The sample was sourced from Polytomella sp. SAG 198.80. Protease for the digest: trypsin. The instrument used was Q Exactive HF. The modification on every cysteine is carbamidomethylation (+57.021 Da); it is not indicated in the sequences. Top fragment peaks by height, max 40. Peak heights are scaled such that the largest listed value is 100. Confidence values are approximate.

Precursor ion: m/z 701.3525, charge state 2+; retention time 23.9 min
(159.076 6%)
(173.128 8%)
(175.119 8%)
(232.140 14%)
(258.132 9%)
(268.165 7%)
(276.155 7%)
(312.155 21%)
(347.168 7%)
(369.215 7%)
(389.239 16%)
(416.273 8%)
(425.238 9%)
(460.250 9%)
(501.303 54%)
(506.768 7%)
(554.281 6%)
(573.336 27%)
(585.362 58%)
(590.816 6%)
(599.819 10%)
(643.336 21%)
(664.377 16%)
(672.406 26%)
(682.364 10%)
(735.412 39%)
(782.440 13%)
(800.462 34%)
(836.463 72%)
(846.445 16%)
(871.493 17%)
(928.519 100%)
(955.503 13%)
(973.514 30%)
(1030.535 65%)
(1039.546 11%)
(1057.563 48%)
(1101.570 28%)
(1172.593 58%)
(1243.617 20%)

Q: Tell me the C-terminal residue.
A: Arginine (R).

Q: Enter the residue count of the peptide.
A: 14 amino acid residues.

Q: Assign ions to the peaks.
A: 175.119 is y1+ +R, 232.140 is y2+ +G, 347.168 is y3+ +D, 460.250 is y4+ +L, 573.336 is y5+ +I, 672.406 is y6+ +V, 800.462 is y7+ +Q, 871.493 is y8+ +A, 928.519 is y9+ +G, 1057.563 is y10+ +E, 1172.593 is y11+ +D, 1243.617 is y12+ +A, 159.076 is b2+ +SA, 1039.546 is y10-H2O+

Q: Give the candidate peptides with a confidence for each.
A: {"SAADEGAQVILDGR": "99%"}